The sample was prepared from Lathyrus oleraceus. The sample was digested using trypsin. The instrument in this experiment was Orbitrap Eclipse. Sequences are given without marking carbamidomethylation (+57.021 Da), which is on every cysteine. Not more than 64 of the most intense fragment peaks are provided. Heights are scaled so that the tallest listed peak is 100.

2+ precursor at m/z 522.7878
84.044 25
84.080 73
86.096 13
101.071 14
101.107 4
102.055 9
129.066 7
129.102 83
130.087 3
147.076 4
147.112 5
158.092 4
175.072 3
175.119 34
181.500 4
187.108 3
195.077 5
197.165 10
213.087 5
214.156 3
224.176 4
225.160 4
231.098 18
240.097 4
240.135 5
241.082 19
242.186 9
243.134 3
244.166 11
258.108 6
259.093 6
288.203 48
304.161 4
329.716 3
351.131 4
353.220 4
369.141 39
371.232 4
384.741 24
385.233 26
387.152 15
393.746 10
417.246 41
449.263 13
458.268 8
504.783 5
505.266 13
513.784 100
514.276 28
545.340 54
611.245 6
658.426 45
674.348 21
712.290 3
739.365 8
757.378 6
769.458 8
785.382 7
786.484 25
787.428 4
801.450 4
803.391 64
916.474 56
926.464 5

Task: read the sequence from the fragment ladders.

The precursor m/z of 522.7878 at charge 2+ translates to a neutral mass of 1043.561 Da.

y ions: C-terminus first, starting mass water plus a proton (19.018):
y1 175.119: +156.101 = R
y2 288.203: +113.084 = L/I
y3 417.246: +129.043 = E
y4 545.340: +128.094 = K
y5 658.426: +113.086 = L/I
y6 786.484: +128.058 = Q
Mass difference, last y ion to MH+: 258.08 = possibly E + E

Reading the b ions from the N-terminus, with a proton (1.007) as the start:
b2 259.093: +258.086 = possibly E + E
b3 387.152: +128.059 = Q
b(n) 757.378: +370.226 = residues left unassigned
Delta mass, final b ion to full peptide (MH+ minus water): 269.18 = possibly L/I + R (order not shown)

What the steps support is [258.086 Da]QLKELR; they leave the rest open. Any L could be I.

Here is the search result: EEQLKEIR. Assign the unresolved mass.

258.086: EE, 258.085 by calculation
Whole peptide: calculated 1043.561 Da, measured 1043.561.

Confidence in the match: firm
Annotated peaks: 84.044: imm E-H2O, 84.080: imm K-NH3, 86.096: imm L/I, 101.071: imm Q, 101.107: imm K, 102.055: a1, 158.092: y1-NH3, 175.119: y1, 231.098: a2, 240.097: internal EQ-H2O, 241.082: b2-H2O, 242.186: internal LK, 243.134: internal EI, 258.108: internal EQ, 259.093: b2, 288.203: y2, 329.716: y5^2, 353.220: internal LKE-H2O, 369.141: b3-H2O, 371.232: internal LKE, 384.741: y6-H2O^2, 385.233: y6-NH3^2, 387.152: b3, 393.746: y6^2, 417.246: y3, 449.263: y7-H2O^2, 458.268: y7^2, 513.784: parent-H2O^2, 514.276: parent-NH3^2, 545.340: y4, 658.426: y5, 739.365: b6-H2O, 757.378: b6, 769.458: y6-NH3, 786.484: y6